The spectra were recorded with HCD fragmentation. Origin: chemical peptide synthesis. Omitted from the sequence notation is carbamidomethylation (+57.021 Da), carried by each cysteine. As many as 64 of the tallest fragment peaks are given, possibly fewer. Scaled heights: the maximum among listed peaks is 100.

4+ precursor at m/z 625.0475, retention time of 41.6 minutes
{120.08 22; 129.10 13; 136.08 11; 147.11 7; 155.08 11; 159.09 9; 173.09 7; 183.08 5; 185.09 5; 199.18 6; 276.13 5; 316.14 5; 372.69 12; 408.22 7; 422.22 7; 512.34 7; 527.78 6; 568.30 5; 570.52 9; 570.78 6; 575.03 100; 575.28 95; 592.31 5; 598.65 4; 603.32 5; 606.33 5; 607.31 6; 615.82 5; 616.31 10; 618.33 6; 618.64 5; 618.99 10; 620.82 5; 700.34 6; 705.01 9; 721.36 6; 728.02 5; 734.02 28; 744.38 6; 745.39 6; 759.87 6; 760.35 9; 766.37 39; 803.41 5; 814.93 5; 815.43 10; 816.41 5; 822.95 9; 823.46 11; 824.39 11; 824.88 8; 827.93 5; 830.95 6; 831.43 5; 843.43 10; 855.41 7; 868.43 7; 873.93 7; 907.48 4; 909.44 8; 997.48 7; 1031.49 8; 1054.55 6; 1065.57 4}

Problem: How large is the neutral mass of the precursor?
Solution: 2496.161 Da. Working: subtract the proton mass 1.00728 from the m/z, then multiply by 4.

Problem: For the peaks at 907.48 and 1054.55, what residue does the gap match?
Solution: Between the peaks lies a gap of 147.07, matching phenylalanine (F), for which the residue mass is 147.07.

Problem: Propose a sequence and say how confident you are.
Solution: EAPSGTHAVEDYWFETKMSALK (almost certain)

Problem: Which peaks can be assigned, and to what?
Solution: 120.08 is imm F, 129.10 is y1-H2O+, 136.08 is imm Y, 147.11 is y1+, 159.09 is imm W, 173.09 is a2+, 183.08 is b2-H2O+, 527.78 is y9++, 575.03 is y20++++, 575.28 is y20++++ isotope, 620.82 is y10++, 705.01 is y18+++, 734.02 is y19+++, 759.87 is y12++, 766.37 is y20+++, 824.39 is y13++, 873.93 is y14++, 907.48 is y8+, 909.44 is y15++, 1054.55 is y9+